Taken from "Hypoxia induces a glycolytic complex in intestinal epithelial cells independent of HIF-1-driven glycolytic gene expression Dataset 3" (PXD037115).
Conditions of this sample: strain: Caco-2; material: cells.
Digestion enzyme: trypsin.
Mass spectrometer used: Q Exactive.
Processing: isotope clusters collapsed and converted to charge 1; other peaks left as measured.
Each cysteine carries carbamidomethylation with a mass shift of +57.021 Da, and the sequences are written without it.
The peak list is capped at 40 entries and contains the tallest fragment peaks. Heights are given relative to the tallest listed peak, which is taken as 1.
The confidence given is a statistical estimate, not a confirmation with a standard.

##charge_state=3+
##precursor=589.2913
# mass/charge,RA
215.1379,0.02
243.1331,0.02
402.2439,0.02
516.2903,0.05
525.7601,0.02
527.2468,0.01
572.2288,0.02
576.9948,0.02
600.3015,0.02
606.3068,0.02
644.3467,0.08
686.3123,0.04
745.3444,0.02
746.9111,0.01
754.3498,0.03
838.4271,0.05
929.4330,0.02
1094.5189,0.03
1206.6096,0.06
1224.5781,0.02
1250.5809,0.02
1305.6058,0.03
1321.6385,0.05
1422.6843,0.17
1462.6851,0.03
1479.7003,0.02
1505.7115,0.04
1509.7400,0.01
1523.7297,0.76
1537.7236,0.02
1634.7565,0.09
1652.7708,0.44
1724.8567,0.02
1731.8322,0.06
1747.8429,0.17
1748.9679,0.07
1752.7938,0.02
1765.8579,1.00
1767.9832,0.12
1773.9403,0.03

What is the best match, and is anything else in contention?
LETTDRPDGHQNNLR, 0.99

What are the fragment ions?
402.2439 y3, 516.2903 y4, 644.3467 y5, 838.4271 y7, 525.7601 y9++, 1206.6096 y10, 1321.6385 y11, 1422.6843 y12, 1523.7297 y13, 1652.7708 y14, 243.1331 b2, 1250.5809 b11, 1505.7115 y13-H2O, 1634.7565 y14-H2O, 215.1379 a2, 1765.8579 prec

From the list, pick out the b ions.
b2 and b11.

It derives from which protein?
Importin subunit beta-1 (KPNB1, Q14974), residues 511 to 525.

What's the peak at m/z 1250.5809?
m/z 1250.5809 represents b11, namely the first 11 residues (LETTDRPDGHQ), charge 1+.

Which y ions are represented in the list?
y3, y4, y5, y7, y9, y10, y11, y12, y13 and y14.